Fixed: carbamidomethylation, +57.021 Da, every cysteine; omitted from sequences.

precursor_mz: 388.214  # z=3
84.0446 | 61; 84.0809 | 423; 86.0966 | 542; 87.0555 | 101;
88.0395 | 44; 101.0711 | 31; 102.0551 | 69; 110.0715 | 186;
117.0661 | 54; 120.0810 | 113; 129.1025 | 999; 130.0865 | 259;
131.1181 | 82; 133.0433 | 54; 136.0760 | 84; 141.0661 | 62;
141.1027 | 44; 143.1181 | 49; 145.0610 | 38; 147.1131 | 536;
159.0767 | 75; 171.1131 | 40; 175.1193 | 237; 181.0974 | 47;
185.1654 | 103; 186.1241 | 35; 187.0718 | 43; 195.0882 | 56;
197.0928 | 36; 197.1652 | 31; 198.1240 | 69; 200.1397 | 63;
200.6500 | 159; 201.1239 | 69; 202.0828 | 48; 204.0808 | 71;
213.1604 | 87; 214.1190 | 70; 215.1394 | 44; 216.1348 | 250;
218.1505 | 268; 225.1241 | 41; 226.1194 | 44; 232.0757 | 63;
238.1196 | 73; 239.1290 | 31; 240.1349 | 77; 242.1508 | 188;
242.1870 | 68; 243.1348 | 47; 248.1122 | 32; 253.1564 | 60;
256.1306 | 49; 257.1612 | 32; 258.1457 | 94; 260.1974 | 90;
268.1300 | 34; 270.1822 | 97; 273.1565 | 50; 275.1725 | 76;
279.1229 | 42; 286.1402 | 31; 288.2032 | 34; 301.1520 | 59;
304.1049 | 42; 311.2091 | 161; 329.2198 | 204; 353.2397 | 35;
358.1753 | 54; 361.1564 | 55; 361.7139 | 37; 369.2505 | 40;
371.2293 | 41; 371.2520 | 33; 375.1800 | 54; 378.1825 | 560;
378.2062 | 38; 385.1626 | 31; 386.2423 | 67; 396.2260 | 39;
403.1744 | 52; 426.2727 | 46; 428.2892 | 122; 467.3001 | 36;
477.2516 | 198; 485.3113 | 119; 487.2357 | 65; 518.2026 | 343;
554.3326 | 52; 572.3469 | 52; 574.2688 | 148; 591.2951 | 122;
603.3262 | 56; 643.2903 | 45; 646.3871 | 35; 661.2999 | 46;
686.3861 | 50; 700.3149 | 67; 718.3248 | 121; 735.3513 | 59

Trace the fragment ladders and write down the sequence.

Since the precursor at m/z 388.214 has charge 3+, its neutral mass is 1161.620 Da.

The y ions, taken from the C-terminus, build up from water plus a proton (19.018):
y1 147.1131: +128.0953 = K
y2 218.1505: +71.0374 = A
y3 378.1825: +160.0320 = C(+57.02)
y4 477.2516: +99.0691 = V
y5 591.2951: +114.0435 = N
y7 735.3513: +144.0562 = a gap that may be G + S (this step gives no order)
Remaining mass between the last y ion and MH+: 427.28 = a stretch of undetermined residues

b ions: N-terminus first, starting mass one proton (1.007):
b2 216.1348: +215.1275 = a gap that may be K + S (this step gives no order)
b3 329.2198: +113.0850 = L/I
b4 428.2892: +99.0694 = V
b5 485.3113: +57.0221 = G
b6 572.3469: +87.0356 = S
b7 686.3861: +114.0392 = N

Partial sequence: {215.1275}LVGSNVCAK. Any L could be I.

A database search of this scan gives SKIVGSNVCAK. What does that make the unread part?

The gap of 215.1275 is SK, calculated 215.127.
The peptide's calculated mass is 1161.618 Da.

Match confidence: 0.99
Interpreted peaks:
84.08,immonium K-NH3
86.10,immonium L/I
87.06,immonium N
129.10,y1-H2O
130.09,y1-NH3
133.04,immonium C(cam)
147.11,y1
198.12,b2-H2O
200.14,y2-H2O
201.12,y2-NH3
216.13,b2
218.15,y2
239.13,y4 2+
270.18,internal IVG
301.15,internal SNV
311.21,b3-H2O
329.22,b3
358.18,internal VGSN
361.16,y3-NH3
378.18,y3
428.29,b4
467.30,b5-H2O
477.25,y4
485.31,b5
554.33,b6-H2O
572.35,b6
574.27,y5-NH3
591.30,y5
661.30,y6-NH3
686.39,b7
718.32,y7-NH3
735.35,y7